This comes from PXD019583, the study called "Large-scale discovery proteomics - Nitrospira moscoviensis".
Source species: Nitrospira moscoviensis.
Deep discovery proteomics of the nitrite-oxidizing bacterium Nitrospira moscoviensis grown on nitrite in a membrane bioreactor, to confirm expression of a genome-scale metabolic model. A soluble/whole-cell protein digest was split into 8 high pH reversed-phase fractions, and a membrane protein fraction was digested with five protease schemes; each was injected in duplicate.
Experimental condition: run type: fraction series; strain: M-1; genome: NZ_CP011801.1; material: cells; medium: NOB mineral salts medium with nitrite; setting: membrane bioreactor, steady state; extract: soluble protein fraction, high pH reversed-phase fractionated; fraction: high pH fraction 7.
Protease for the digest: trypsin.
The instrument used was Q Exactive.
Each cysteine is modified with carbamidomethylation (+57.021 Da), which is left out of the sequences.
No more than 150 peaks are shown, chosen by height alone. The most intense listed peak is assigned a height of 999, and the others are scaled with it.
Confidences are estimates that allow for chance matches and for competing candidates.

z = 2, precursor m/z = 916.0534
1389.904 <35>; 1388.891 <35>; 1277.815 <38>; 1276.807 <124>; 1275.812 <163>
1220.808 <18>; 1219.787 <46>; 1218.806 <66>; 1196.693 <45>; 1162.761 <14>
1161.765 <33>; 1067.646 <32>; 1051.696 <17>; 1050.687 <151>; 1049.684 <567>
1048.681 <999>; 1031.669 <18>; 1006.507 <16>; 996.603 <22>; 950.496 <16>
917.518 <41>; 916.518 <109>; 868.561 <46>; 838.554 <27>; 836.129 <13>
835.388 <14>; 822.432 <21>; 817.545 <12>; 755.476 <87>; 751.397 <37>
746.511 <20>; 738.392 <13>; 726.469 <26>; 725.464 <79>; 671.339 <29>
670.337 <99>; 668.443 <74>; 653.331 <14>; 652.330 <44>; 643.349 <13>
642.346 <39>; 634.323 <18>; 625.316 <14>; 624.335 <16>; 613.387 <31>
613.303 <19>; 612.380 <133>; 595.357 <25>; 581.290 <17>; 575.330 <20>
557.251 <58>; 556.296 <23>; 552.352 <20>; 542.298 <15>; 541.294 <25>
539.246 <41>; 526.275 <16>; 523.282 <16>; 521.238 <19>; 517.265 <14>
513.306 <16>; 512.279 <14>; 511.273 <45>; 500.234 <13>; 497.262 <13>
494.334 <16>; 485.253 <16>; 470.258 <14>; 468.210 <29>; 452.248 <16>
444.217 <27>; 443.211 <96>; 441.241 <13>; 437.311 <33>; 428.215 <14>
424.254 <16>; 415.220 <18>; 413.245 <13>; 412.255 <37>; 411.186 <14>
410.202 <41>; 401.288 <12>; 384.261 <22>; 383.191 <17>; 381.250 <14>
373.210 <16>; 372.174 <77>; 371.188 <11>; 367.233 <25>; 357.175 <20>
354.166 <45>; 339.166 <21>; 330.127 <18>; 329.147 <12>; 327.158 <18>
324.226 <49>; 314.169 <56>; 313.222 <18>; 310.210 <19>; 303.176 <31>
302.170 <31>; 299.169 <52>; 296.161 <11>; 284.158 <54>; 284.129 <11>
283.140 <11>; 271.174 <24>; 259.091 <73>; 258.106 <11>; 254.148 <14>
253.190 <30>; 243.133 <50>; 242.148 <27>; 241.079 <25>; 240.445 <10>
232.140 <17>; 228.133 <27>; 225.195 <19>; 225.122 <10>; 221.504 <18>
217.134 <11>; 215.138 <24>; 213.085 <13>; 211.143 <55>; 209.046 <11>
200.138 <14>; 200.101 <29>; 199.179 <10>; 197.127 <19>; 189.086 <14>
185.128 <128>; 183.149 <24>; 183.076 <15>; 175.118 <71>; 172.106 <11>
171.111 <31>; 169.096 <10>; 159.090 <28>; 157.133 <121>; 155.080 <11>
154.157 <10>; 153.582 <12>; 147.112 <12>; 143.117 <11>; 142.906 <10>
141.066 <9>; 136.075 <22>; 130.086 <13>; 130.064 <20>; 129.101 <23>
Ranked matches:
* AIEELGGIPLILPLVAGR	99%
Chemical formula: C85H147N21O23
Monoisotopic mass: 1830.0979 Da
Mass error: -3.1 ppm
Intensity explained: 63%
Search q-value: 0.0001
Protein match: gamma-glutamyl-gamma-aminobutyrate hydrolase (NITMOv2_0185, A0A0K2G6R9)
Protein positions: 35-52
Species: Nitrospira moscoviensis
Marked peaks: {"143.117": "internal LG-CO", "157.133": "a2+", "171.111": "internal LG", "175.118": "y1+", "183.149": "internal IP-CO", "185.128": "b2+", "211.143": "internal IP", "215.138": "internal IE-CO", "225.122": "internal IE-H2O", "228.133": "internal LGG", "232.140": "y2+", "241.079": "internal EE-H2O", "243.133": "internal IE", "259.091": "internal EE", "296.161": "b3-H2O+", "303.176": "y3+", "310.210": "internal PLV", "314.169": "b3+", "324.226": "internal IPL", "354.166": "internal IEE-H2O", "357.175": "internal ELGG", "372.174": "internal IEE", "381.250": "internal GIPL", "415.220": "a4+", "437.311": "internal IPLI", "443.211": "b4+", "444.217": "b4+ 13C", "556.296": "b5+", "595.357": "y6-NH3+", "612.380": "y6+", "613.387": "y6+ 13C", "642.346": "a7+", "643.349": "a7+ 13C", "652.330": "b7-H2O+", "653.331": "b7-H2O+ 13C", "670.337": "b7+", "671.339": "b7+ 13C", "725.464": "y7+", "726.469": "y7+ 13C", "838.554": "y8+", "1048.681": "y10+", "1049.684": "y10+ 13C", "1050.687": "y10+ 13C2", "1051.696": "y10+ 13C3", "1161.765": "y11+", "1162.761": "y11+ 13C", "1275.812": "y13+", "1276.807": "y13+ 13C", "1277.815": "y13+ 13C2", "1388.891": "y14+", "1389.904": "y14+ 13C"}